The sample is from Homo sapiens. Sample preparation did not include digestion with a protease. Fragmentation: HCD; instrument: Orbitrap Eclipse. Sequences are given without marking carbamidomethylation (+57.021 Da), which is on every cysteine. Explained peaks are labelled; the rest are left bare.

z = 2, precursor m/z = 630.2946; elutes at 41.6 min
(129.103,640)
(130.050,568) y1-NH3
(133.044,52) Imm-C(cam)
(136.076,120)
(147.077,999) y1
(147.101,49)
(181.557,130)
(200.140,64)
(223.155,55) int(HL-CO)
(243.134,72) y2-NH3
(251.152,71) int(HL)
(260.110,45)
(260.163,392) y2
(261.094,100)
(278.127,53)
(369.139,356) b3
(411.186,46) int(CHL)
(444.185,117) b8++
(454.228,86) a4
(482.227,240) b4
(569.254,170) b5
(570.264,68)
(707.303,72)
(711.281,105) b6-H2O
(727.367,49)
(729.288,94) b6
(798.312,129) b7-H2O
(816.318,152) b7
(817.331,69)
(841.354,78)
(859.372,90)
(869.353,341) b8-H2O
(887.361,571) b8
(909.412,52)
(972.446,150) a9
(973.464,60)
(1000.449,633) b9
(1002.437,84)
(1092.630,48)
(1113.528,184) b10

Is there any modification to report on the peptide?
Negative.

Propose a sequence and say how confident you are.
1. ACHLSCSALLQ	0.99